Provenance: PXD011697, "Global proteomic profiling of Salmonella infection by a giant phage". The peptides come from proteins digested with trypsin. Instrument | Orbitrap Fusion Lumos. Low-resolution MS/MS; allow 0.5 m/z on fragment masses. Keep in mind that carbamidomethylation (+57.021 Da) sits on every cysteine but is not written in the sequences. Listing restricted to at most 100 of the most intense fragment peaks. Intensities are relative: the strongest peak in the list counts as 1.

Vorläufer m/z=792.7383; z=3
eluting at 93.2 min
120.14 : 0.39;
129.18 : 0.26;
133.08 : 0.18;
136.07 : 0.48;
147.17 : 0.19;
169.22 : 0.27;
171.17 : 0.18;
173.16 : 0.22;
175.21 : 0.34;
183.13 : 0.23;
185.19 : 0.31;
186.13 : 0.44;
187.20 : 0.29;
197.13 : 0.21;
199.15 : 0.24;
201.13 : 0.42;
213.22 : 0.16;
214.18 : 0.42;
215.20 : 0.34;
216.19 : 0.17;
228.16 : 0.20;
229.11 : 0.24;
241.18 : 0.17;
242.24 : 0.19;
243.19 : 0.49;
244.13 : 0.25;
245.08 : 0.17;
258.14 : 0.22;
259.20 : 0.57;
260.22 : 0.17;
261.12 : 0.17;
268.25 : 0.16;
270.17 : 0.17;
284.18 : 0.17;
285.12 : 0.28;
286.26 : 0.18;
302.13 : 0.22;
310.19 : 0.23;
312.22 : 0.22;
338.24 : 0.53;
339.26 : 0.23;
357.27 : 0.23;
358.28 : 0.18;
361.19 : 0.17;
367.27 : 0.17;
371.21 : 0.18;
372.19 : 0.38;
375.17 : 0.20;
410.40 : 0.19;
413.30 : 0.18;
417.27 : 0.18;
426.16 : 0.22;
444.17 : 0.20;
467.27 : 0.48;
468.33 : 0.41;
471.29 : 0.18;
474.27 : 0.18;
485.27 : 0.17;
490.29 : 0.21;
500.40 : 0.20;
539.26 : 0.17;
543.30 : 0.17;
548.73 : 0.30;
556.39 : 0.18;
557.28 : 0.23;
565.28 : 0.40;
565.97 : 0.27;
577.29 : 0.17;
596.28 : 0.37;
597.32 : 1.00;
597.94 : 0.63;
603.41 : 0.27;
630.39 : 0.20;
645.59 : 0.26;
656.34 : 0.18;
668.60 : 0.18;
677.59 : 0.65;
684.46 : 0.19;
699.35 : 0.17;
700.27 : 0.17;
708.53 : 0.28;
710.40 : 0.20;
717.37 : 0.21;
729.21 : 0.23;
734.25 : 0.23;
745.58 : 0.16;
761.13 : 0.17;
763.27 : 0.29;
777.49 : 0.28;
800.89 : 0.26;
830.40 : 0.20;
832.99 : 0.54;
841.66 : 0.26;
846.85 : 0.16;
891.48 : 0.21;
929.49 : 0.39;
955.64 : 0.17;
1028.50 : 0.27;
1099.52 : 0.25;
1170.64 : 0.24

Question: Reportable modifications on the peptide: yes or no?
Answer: Yes. Modification(s): cyclisation to pyroglutamate on the N-terminus and oxidation on M17.

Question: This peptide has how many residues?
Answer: It has 20 residues.

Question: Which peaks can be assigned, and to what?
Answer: 175.21 is y1, 197.13 is a2, 310.19 is a3, 338.24 is b3, 467.27 is b4, 500.40 is y8++, 596.28 is b5, 597.32 is y10++, 677.59 is y11++, 777.49 is y13++, 841.66 is y14++, 955.64 is y16++

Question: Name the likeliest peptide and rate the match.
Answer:
  (-17.03)-QLLEEVQSICPPHVTIM(+15.99)QVR - near certain

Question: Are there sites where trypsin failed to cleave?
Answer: Missed sites: 0.

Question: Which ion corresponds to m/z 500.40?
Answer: You are looking at y8++ at m/z 500.40, which corresponds to the last 8 residues (HVTIMQVR), charge 2+.

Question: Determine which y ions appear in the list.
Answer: y1, y8, y10, y11, y13, y14 and y16.